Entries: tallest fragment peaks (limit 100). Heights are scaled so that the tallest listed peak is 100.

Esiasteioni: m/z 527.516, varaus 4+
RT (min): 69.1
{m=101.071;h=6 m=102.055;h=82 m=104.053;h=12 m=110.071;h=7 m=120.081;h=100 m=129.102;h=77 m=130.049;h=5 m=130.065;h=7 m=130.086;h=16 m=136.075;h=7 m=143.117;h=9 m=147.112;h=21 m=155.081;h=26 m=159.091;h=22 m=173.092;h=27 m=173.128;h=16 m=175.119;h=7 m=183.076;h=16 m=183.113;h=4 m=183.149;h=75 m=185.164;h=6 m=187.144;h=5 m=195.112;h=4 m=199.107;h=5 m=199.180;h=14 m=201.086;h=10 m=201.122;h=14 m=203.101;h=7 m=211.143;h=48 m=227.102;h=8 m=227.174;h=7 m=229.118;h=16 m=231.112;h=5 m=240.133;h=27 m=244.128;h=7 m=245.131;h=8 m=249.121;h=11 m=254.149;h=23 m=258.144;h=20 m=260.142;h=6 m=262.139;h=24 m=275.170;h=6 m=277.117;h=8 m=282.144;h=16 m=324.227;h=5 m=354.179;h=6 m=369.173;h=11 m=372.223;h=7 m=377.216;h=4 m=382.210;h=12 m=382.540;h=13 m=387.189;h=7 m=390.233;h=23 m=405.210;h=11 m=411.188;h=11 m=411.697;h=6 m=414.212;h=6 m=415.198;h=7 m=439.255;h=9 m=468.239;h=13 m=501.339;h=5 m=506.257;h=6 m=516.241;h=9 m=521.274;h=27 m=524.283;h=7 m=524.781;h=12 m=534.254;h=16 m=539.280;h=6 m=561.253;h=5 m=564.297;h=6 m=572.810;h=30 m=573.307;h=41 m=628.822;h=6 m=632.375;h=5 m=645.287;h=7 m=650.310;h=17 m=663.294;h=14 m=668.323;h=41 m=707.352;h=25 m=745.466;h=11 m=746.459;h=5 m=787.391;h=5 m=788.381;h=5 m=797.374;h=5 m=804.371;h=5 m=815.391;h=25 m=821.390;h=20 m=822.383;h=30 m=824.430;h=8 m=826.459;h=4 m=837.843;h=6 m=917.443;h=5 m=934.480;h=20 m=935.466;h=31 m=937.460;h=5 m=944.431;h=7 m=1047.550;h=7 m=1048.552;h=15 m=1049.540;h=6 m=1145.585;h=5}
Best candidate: EAVEKEFEPLLN(deam)WMKDK [almost certain]
Monoisotopic mass: 2106.0343 Da
Intensity explained: 73%
Bonds covered: 10 of 16
Taxon: Homo sapiens
Measured neutral mass: 2106.035 Da
Annotation: {"102.055": "a1", "104.053": "M immonium", "120.081": "F immonium", "129.102": "y1-18", "130.086": "y1-17", "147.112": "y1", "159.091": "W immonium", "173.092": "a2", "183.076": "b2-18", "183.149": "internal-PL-28", "199.107": "internal-EP-28", "199.180": "internal-LL-28", "201.086": "b2", "201.122": "internal-VE-28", "211.143": "internal-PL", "227.102": "internal-EP", "227.174": "internal-LL", "229.118": "internal-VE", "240.133": "internal-EK-18", "244.128": "y2-18", "249.121": "internal-EF-28", "258.144": "internal-EK", "260.142": "internal-MK", "262.139": "y2", "277.117": "internal-EF", "282.144": "b3-18", "324.227": "internal-PLL", "354.179": "y5(2+)", "372.223": "y3-18", "382.540": "y9(3+)", "387.189": "internal-EKE", "390.233": "y3", "405.210": "internal-KEF", "411.188": "b4-18", "411.697": "y6(2+)", "415.198": "internal-LN(deam)W", "439.255": "internal-PLLN(deam)", "468.239": "y7(2+)", "521.274": "y4", "524.781": "y8(2+)", "534.254": "internal-EKEF", "539.280": "b5-18", "564.297": "y9-18(2+)", "573.307": "y9(2+)", "628.822": "y10-18(2+)", "668.323": "b6-18", "707.352": "y5", "804.371": "y6-18", "815.391": "b7-18", "822.383": "y6", "917.443": "y7-18", "935.466": "y7", "944.431": "b8-18", "1048.552": "y8", "1145.585": "y9"}

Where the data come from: The sample derives from Homo sapiens. Protease for the digest: trypsin. Spectra were acquired by HCD fragmentation.